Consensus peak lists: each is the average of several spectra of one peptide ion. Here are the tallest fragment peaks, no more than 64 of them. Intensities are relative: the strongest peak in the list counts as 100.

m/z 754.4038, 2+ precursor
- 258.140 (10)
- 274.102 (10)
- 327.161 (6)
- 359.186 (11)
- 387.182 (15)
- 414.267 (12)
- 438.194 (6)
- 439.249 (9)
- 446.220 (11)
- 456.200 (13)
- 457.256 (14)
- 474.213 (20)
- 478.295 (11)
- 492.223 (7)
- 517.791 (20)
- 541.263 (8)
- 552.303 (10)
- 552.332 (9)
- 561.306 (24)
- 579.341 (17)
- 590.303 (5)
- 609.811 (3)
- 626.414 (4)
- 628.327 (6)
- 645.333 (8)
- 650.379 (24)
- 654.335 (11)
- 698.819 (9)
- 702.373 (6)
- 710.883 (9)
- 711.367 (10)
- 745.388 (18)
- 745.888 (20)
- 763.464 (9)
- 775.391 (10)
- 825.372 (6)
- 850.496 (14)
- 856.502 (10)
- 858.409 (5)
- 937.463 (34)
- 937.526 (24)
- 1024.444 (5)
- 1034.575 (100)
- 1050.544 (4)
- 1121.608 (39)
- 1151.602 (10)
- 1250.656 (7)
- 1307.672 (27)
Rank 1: SIGESPSSLATFALK (prob. 0.99)
Elemental formula: C67H110N16O23; Cleavages seen: 11 of 14; Order not shown by the fragments: F12-K15
Matched peaks:
- 258.140 (10) b3
- 274.102 (10) GES internal
- 327.161 (6) ?
- 359.186 (11) a4
- 387.182 (15) b4
- 414.267 (12) ?
- 438.194 (6) ?
- 439.249 (9) ?
- 446.220 (11) a5
- 456.200 (13) b5-H2O
- 457.256 (14) ?
- 474.213 (20) b5
- 478.295 (11) y4
- 492.223 (7) ?
- 517.791 (20) y10++
- 541.263 (8) ?
- 552.303 (10) y11-H2O++
- 552.332 (9) ?
- 561.306 (24) y11++
- 579.341 (17) y5
- 590.303 (5) ?
- 609.811 (3) ?
- 626.414 (4) ?
- 628.327 (6) ?
- 645.333 (8) y13-H2O++
- 650.379 (24) y6
- 654.335 (11) y13++
- 698.819 (9) ?
- 702.373 (6) y14-NH3++
- 710.883 (9) y14++
- 711.367 (10) ?
- 745.388 (18) prec-H2O++
- 745.888 (20) prec-NH3++
- 763.464 (9) y7
- 775.391 (10) ?
- 825.372 (6) ?
- 850.496 (14) y8
- 856.502 (10) ?
- 858.409 (5) b9
- 937.463 (34) ?
- 937.526 (24) y9
- 1024.444 (5) ?
- 1034.575 (100) y10
- 1050.544 (4) ?
- 1121.608 (39) y11
- 1151.602 (10) ?
- 1250.656 (7) y12
- 1307.672 (27) y13

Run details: Sample source (organism): Zea mays. For these spectra the fragmentation method was CID.